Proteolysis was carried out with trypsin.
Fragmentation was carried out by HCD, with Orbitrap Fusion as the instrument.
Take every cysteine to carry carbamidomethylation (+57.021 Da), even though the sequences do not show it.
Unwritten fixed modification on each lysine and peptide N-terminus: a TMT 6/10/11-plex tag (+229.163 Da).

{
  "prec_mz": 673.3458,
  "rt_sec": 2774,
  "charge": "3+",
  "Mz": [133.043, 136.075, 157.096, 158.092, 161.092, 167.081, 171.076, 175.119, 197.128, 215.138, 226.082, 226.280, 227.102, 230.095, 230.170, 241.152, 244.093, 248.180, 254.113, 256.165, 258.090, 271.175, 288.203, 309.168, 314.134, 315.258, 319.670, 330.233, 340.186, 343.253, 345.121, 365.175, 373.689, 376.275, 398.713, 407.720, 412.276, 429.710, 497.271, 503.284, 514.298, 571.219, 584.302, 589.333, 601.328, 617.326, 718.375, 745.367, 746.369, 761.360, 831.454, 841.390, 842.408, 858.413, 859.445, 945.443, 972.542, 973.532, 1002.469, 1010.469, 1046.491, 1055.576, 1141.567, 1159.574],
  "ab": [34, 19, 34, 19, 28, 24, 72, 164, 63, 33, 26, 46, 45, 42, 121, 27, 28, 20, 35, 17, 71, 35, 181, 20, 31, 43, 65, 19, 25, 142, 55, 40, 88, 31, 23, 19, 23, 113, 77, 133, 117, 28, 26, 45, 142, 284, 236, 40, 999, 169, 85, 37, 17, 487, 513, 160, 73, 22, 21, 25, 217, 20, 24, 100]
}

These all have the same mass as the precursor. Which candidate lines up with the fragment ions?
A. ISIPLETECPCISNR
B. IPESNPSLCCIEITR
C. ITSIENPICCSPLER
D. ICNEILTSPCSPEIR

It is D, ICNEILTSPCSPEIR.

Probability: 0.99
Fragment assignments: 175.119 [y1], 288.203 [y2], 514.298 [y4], 601.328 [y5], 761.360 [y6], 858.413 [y7], 429.710 [y7++], 945.443 [y8], 1046.491 [y9], 1159.574 [y10], 343.253 [b1], 503.284 [b2], 617.326 [b3], 746.369 [b4], 859.445 [b5], 972.542 [b6], 158.092 [y1-NH3], 271.175 [y2-NH3], 497.271 [y4-NH3], 584.302 [y5-NH3], 841.390 [y7-NH3], 1141.567 [y10-H2O], 1055.576 [b7-H2O], 315.258 [a1], 589.333 [a3], 718.375 [a4], 831.454 [a5], 197.128 [LT-H2O internal], 215.138 [LT internal], 226.082 [NE-H2O internal], 227.102 [PE internal], 230.095 [PC-CO internal], 244.093 [NE internal], 258.090 [PC internal], 314.134 [SPE internal], 340.186 [PEI internal], 345.121 [SPC internal], 571.219 [PCSPE internal], 133.043 [imm(C(cam))], 230.170 [cleaved tag]